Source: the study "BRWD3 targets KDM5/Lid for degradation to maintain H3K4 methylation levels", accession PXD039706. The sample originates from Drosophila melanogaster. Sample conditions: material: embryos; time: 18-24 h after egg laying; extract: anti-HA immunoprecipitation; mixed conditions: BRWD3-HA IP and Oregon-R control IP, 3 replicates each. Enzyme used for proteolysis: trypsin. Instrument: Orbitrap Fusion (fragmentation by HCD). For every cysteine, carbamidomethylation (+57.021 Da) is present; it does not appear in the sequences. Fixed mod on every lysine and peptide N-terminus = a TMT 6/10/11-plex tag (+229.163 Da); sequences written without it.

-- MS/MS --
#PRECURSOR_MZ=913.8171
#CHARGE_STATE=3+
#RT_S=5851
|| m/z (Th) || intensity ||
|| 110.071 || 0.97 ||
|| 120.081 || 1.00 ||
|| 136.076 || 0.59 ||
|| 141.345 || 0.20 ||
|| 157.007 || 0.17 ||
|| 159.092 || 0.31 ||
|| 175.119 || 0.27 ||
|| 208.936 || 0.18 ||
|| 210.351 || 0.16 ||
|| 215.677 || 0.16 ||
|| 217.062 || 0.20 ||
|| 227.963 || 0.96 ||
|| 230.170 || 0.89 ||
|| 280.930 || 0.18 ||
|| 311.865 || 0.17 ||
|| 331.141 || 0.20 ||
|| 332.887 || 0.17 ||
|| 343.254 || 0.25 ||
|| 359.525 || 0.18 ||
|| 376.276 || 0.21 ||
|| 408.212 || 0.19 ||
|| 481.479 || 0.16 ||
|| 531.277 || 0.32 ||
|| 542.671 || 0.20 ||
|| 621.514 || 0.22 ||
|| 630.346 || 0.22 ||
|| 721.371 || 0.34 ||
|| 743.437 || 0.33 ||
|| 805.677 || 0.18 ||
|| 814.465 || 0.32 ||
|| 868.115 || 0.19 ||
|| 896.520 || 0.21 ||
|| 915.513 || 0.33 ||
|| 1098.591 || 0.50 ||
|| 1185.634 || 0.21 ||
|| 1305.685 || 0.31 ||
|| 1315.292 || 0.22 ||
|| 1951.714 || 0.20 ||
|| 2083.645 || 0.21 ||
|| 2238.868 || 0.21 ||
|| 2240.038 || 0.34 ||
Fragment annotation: 175.119 = y_1 +R; 1098.591 = y_10; 1185.634 = y_11 +S; 531.277 = b_2 +WD; 630.346 = b_3 +V; 743.437 = b_4 +I; 814.465 = b_5 +A; 915.513 = b_6 +T; 110.071 = H immonium; 120.081 = F immonium; 159.092 = W immonium; 230.170 = intact tag
Likeliest peptide: WDVIATFINQHSPDNTVLVNAR
Confidence: 90%
PTMs: only the fixed ones
Elemental formula: C120[13C]4H192N33[15N]O36
Matched intensity: 44%
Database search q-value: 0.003
Source protein: LD23875p (Dmel\CG10565, Q9VP77)
Residues: 458-479
Protein's organism: Drosophila melanogaster
Precursor neutral mass: 2738.429 Da